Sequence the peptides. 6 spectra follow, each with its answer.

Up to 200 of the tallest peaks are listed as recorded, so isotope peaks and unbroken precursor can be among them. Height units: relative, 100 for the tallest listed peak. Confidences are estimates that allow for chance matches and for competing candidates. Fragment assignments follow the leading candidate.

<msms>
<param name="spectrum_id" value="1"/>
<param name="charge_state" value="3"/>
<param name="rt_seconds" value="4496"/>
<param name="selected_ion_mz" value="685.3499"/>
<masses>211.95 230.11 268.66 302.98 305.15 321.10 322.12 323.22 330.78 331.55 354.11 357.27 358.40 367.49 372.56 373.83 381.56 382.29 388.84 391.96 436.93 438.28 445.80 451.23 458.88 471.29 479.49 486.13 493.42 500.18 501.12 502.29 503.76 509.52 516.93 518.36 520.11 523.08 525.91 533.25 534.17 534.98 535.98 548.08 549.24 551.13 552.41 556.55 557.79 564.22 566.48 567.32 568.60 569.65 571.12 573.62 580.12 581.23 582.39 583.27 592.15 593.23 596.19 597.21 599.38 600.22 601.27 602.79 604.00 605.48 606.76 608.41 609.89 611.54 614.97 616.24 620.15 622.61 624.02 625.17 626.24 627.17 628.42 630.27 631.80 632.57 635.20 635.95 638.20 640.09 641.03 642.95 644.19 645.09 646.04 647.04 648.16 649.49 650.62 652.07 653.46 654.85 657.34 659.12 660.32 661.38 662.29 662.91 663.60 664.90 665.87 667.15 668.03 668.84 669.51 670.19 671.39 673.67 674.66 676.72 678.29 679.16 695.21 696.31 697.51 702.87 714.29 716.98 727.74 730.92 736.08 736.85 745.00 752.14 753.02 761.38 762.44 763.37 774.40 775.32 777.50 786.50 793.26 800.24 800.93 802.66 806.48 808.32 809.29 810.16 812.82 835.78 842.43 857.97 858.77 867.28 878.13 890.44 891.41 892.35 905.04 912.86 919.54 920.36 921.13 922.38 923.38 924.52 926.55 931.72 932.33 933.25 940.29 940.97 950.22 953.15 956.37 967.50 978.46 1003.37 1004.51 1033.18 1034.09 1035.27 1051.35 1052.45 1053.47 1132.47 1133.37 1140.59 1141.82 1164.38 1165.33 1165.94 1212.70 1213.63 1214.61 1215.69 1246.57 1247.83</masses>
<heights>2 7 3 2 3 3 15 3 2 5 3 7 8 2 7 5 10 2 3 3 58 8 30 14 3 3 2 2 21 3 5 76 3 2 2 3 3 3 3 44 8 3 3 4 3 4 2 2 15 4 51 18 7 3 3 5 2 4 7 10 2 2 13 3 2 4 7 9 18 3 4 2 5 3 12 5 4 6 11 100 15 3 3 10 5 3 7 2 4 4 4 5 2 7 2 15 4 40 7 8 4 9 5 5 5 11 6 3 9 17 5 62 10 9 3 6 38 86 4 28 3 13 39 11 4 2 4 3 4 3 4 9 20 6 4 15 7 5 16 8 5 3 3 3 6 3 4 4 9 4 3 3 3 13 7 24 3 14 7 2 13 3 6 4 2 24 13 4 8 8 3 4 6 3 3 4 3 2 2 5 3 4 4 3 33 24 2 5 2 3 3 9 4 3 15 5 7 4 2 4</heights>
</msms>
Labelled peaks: 322.12: y2; 695.21: y5; 808.32: y6; 922.38: y7; 1051.35: y8; 1164.38: y9; 583.27: y9²⁺; 647.04: y10²⁺; 761.38: y13²⁺; 533.25: b1; 661.38: b3; 381.56: b4²⁺; 890.44: b5; 445.80: b5²⁺; 502.29: b6²⁺; 566.48: b7²⁺; 1246.57: b8; 624.02: b8²⁺; 745.00: b10²⁺; 809.29: b11²⁺; 867.28: b12²⁺; 557.79: b7-H2O²⁺; 614.97: b8-H2O²⁺; 671.39: b9-H2O²⁺; 857.97: b12-H2O²⁺; 534.17: b1 13C; 662.29: b3 13C; 696.31: y5 13C; 891.41: b5 13C; 923.38: y7 13C; 1052.45: y8 13C; 1165.33: y9 13C
Top candidate: (tmtpro)-K(succ)AGTQIENIEEDFR
Est. probability: 0.90

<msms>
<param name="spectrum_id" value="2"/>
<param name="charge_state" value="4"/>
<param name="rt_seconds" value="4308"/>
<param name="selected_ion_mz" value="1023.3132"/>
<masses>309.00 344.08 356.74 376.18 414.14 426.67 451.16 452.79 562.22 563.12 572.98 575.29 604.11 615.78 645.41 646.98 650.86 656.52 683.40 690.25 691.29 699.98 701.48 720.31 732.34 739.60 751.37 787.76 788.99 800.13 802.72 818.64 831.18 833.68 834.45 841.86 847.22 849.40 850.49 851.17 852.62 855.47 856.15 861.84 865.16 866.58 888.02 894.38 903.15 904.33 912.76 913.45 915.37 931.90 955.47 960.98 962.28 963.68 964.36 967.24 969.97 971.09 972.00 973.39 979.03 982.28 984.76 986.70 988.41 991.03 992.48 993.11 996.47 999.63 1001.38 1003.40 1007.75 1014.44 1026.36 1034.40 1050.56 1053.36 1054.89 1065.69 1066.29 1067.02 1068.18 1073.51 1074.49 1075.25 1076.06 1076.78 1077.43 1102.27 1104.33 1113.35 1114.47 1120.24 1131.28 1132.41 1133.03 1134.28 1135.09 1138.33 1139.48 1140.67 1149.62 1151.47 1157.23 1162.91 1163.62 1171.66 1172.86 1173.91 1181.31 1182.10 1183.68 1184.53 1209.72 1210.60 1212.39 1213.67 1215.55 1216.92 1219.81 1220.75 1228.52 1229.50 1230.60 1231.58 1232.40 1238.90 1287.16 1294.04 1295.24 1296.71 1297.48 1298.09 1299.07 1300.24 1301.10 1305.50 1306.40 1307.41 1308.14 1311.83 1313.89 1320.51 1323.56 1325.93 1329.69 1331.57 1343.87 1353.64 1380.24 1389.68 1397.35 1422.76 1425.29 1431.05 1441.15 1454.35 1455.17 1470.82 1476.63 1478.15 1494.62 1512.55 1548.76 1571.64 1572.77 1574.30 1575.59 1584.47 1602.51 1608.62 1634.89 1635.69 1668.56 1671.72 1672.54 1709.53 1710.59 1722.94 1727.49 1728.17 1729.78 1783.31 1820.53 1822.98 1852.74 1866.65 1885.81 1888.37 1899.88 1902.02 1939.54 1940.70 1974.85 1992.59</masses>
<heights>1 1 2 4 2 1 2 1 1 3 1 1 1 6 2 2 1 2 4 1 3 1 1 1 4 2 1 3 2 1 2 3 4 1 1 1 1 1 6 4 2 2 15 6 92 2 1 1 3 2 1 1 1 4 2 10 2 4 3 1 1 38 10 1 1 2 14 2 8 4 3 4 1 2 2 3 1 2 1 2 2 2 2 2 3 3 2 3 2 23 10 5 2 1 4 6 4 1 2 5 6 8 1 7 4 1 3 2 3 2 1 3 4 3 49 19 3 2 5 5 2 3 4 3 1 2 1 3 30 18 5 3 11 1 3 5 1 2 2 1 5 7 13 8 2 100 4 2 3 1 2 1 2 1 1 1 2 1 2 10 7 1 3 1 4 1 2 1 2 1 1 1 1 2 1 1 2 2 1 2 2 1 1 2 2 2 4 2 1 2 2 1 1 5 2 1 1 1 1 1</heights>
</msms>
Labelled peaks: 963.68: y5; 1230.60: y8; 1329.69: y9; 1075.25: y17²⁺; 1181.31: y19²⁺; 960.98: y21³⁺; 984.76: y22³⁺; 376.18: b1; 691.29: b3; 1209.72: b8; 1296.71: b9; 865.16: b10²⁺; 971.09: b12²⁺; 1134.28: b15²⁺; 1311.83: y9-H2O; 856.15: b10-H2O²⁺; 1231.58: y8 13C
Top candidate: (tmtpro)-AWEGNYLASK(tmtpro)PDTPQTSGTFVPVANELK(tmtpro)R at M+1
Est. probability: 0.98

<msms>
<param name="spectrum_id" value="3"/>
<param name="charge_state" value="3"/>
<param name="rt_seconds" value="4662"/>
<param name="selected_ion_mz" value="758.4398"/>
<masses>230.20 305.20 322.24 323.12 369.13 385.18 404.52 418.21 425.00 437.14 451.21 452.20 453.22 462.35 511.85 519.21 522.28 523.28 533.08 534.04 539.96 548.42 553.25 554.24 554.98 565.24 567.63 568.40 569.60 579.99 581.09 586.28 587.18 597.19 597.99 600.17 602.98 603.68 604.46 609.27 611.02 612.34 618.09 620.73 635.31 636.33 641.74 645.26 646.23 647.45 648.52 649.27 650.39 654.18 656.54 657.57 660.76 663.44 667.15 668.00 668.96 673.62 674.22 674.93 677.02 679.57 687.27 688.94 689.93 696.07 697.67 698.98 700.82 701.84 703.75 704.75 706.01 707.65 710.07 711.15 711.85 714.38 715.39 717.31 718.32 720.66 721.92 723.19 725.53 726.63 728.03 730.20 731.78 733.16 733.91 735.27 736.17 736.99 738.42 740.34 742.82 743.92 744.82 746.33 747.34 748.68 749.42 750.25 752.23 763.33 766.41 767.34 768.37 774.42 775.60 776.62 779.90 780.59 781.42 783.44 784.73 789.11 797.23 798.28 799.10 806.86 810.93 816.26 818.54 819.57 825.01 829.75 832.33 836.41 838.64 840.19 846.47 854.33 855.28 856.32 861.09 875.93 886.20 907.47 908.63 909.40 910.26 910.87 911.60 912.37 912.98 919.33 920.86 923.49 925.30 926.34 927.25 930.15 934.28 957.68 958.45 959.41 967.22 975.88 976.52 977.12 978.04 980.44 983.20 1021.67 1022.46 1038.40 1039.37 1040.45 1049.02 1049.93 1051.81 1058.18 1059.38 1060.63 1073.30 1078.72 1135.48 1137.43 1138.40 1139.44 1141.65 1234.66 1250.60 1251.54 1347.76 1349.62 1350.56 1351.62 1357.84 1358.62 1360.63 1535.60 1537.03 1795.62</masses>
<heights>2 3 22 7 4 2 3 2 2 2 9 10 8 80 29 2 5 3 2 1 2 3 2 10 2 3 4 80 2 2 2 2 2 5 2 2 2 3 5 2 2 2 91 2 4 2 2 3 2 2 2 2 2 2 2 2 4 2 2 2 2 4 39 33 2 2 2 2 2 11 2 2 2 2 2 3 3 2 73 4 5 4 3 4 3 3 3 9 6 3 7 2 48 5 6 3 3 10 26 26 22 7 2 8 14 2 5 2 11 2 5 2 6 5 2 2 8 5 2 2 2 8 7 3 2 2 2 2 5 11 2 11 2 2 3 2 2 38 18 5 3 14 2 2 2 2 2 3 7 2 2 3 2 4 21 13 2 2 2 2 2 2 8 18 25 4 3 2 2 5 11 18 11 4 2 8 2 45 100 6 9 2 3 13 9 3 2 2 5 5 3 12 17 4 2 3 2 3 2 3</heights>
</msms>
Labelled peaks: 322.24: y2; 597.19: y4; 797.23: y6; 854.33: y7; 925.30: y8; 1038.40: y9; 1137.43: y10; 1250.60: y11; 1349.62: y12; 1535.60: y14; 768.37: y14²⁺; 923.49: b3; 462.35: b3²⁺; 1022.46: b4; 511.85: b4²⁺; 568.40: b5²⁺; 1234.66: b6; 618.09: b6²⁺; 1347.76: b7; 674.22: b7²⁺; 710.07: b8²⁺; 738.42: b9²⁺; 976.52: b13²⁺; 1049.93: b14²⁺; 829.75: b11-H2O²⁺ or b11-NH3²⁺; 752.23: parent-H2O³⁺; 798.28: y6 13C; 855.28: y7 13C; 926.34: y8 13C; 1039.37: y9 13C; 1138.40: y10 13C
Top candidate: (tmtpro)-K(tmtpro)ADVIVLAGTVC(cam)DFR at M+1
Est. probability: 0.99

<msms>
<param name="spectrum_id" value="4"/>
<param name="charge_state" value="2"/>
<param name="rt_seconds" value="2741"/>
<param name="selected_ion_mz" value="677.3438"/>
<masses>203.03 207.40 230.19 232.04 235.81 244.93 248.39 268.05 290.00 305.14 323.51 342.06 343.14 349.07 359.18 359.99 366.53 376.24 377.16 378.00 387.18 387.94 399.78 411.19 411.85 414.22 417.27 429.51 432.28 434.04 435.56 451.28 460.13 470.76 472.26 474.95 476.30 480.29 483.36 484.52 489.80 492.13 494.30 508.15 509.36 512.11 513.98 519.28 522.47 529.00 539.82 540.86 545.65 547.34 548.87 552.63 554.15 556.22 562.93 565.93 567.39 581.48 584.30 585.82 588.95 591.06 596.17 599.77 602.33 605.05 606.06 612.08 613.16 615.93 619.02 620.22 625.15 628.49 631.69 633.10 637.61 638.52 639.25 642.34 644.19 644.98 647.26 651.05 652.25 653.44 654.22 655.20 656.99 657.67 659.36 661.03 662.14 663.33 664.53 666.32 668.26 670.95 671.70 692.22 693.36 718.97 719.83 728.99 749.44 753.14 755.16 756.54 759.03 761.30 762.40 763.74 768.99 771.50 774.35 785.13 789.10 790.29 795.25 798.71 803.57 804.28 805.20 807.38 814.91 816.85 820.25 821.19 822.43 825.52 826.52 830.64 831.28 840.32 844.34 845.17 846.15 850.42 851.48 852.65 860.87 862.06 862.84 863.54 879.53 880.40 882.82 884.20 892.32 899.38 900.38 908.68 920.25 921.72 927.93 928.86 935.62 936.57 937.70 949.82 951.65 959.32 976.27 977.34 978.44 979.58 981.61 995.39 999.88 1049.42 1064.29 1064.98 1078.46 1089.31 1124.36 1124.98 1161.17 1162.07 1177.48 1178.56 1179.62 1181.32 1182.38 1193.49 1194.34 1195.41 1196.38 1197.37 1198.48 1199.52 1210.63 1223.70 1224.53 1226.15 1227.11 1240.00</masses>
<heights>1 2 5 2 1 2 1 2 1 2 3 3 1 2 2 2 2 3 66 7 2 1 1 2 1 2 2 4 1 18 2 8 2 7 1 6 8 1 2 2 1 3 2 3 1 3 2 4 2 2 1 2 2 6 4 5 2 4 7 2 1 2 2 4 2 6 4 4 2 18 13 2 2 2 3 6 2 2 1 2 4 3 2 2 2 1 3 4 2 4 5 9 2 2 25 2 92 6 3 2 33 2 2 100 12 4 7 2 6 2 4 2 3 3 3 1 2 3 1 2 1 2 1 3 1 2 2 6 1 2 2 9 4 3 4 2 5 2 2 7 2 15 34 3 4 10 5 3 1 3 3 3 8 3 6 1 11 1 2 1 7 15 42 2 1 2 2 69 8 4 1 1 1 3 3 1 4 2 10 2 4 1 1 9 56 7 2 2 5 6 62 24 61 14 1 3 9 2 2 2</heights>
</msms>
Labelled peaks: 377.16: y3; 492.13: y4; 605.05: y5; 692.22: y6; 920.25: y8; 434.04: b1; 662.14: b3; 977.34: b6; 1064.29: b7; 1179.62: b8; 959.32: b6-H2O; 519.28: a2; 668.26: parent-H2O²⁺; 378.00: y3 13C; 663.33: b3 13C; 693.36: y6 13C; 978.44: b6 13C
Top candidate: (tmtpro)-ELDSLN(deam)SDR
Est. probability: 0.99

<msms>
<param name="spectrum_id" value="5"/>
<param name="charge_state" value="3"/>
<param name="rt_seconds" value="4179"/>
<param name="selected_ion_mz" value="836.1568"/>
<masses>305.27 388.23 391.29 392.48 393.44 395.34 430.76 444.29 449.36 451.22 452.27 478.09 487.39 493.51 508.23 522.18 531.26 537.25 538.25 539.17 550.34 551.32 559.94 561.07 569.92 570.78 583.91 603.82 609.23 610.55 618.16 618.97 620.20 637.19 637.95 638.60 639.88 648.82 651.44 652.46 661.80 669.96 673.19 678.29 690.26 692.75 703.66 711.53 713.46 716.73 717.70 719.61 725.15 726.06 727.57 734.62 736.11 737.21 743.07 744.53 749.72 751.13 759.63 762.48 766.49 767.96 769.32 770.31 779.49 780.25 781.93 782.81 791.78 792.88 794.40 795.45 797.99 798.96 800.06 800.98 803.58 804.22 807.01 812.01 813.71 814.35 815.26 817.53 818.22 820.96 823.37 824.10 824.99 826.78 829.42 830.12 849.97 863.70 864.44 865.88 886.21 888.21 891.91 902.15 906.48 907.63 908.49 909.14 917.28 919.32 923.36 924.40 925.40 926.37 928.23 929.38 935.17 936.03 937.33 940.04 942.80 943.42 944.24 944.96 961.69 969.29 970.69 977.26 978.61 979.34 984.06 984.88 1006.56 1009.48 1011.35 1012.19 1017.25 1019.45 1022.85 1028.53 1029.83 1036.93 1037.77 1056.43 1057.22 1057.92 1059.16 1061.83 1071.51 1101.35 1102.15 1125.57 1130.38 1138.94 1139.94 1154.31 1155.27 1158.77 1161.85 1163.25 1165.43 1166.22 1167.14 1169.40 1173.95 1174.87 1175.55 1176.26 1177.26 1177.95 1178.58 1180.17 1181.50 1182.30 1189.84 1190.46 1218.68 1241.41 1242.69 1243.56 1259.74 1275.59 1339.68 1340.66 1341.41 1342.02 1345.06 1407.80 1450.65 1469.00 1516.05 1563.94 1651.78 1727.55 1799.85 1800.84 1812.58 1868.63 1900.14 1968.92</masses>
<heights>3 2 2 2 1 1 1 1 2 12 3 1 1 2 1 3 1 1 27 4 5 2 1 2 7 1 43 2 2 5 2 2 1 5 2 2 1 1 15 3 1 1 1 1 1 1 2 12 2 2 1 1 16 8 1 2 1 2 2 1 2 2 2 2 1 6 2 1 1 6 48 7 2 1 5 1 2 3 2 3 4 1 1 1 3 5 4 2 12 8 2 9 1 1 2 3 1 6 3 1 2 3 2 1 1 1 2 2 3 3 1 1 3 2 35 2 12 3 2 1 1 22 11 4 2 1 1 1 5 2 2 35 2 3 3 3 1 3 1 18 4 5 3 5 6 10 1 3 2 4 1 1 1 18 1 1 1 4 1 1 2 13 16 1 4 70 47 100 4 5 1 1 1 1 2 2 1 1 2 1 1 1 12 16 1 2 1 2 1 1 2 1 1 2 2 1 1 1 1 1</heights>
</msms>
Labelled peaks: 451.22: y1; 538.25: y2; 651.44: y3; 780.25: y4; 943.42: y5; 1056.43: y6; 1339.68: y8; 935.17: y10²⁺; 978.61: y11²⁺; 1057.92: y13²⁺; 550.34: b3; 637.19: b4; 583.91: b6²⁺; 725.15: b8²⁺; 781.93: b9²⁺; 928.23: b11²⁺; 984.88: b12²⁺; 1028.53: b13²⁺; 925.40: y5-H2O; 522.18: a3; 609.23: a4; 452.27: y1 13C; 539.17: y2 13C; 652.46: y3 13C; 926.37: y5-H2O 13C; 944.24: y5 13C
Top candidate: (tmtpro)-SGTSPK(tmtpro)PWIYEISK(tmtpro) at M+1
Est. probability: 0.99

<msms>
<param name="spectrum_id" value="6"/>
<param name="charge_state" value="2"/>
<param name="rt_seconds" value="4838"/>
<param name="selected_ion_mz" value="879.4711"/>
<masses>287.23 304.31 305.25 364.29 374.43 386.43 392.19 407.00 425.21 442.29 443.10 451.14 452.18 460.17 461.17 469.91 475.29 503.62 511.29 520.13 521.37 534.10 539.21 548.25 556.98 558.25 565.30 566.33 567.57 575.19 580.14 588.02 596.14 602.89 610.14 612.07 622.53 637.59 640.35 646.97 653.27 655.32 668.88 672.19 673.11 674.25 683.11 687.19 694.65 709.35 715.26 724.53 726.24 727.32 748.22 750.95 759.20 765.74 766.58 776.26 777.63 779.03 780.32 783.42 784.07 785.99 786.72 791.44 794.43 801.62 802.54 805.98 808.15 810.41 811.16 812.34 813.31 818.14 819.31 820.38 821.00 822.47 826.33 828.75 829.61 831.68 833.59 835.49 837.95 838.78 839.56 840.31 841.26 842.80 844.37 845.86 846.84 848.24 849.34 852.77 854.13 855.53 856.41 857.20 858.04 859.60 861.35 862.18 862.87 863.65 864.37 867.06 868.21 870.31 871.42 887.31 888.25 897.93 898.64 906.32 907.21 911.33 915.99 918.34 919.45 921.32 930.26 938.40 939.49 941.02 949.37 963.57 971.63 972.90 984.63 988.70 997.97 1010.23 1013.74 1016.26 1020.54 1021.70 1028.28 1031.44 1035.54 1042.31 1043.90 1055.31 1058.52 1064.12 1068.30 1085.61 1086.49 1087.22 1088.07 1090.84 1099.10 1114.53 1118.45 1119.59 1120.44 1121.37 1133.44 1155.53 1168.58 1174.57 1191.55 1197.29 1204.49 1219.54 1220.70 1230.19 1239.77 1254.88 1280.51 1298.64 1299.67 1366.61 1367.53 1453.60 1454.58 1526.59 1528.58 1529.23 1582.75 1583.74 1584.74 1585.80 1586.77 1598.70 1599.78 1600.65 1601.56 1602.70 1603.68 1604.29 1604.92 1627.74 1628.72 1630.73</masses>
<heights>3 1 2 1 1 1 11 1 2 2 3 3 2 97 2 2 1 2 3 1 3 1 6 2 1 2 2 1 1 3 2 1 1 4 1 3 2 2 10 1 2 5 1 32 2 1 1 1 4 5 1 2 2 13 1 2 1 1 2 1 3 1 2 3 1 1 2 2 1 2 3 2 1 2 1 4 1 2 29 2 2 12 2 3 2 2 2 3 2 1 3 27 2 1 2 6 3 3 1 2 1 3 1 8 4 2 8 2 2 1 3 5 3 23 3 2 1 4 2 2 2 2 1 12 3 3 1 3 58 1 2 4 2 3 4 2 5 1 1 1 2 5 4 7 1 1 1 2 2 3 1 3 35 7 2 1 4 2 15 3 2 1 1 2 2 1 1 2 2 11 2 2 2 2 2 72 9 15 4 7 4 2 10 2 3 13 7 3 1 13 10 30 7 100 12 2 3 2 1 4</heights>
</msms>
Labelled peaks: 460.17: y4; 575.19: y5; 672.19: y6; 819.31: y7; 918.34: y8; 1031.44: y9; 1118.45: y10; 1219.54: y11; 1366.61: y12; 392.19: b1; 539.21: b2; 640.35: b3; 727.32: b4; 840.31: b5; 939.49: b6; 1086.49: b7; 1298.64: b9; 1583.74: b12; 443.10: y4-NH3; 655.32: y6-NH3; 521.37: b2-H2O; 709.35: b4-H2O; 822.47: b5-H2O; 511.29: a2; 812.34: a5; 1058.52: a7; 870.31: parent-H2O²⁺; 461.17: y4 13C; 673.11: y6 13C; 820.38: y7 13C; 841.26: b5 13C; 919.45: y8 13C; 1119.59: y10 13C; 1220.70: y11 13C; 1299.67: b9 13C; 1367.53: y12 13C; 1584.74: b12 13C
Top candidate: (tmtpro)-SFTSLVFPN(deam)GVER
Est. probability: 0.98

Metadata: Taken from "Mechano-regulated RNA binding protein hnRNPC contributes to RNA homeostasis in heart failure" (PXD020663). The sample derives from Homo sapiens. The enzyme used for digestion was trypsin. Measured on Orbitrap Fusion Lumos (CID). Fragment m/z values are accurate only to about 0.5.